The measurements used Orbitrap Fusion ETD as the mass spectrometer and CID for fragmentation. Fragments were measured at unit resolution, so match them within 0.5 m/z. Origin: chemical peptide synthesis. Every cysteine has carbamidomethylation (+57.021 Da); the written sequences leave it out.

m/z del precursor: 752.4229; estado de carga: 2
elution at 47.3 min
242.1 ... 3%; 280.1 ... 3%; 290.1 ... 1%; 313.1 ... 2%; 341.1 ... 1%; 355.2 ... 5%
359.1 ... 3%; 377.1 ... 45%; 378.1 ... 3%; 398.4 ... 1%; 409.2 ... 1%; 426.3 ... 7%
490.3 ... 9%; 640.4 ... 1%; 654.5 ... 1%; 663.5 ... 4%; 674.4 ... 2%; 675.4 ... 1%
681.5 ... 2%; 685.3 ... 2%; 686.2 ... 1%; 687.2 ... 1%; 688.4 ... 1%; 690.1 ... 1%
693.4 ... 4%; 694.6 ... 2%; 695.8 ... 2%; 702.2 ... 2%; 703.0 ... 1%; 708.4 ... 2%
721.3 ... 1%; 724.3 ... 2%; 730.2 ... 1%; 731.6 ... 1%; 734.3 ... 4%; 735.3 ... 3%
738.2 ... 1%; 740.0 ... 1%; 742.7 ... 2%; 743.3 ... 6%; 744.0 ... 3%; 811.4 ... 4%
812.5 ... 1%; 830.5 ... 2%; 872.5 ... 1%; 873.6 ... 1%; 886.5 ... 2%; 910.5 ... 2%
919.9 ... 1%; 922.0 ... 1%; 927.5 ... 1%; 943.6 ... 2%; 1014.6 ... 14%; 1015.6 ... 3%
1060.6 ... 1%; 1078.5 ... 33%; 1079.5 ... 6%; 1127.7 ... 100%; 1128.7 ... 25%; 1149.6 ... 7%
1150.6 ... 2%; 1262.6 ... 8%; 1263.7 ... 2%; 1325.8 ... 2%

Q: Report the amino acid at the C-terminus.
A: Cysteine, i.e. C.

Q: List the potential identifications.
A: IQLAPAVHLALPTC (prob. 99%)

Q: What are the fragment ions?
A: b11 (1127.7); y3 (377.1); y10 (1078.5); b11 13C (1128.7); b10 (1014.6); y4 (490.3); y12 (1262.6); b4 (426.3); y11 (1149.6); precursor-18(2+) (743.3); y10 13C (1079.5); b3 (355.2); b13(2+) (663.5); y7 (811.4); b7 (693.4); y3 13C (378.1); b2 (242.1); b10 13C (1015.6); y2 (280.1); y3-18 (359.1); y13(2+) (695.8); b8 (830.5); b9 (943.6); b7 13C (694.6); y11 13C (1150.6); y12 13C (1263.7)

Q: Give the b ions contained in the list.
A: b2, b3, b4, b7, b8, b9, b10, b11 and b13.

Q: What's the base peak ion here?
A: You are looking at b11 at m/z 1127.7, which corresponds to the first 11 residues (IQLAPAVHLAL), charge 1+.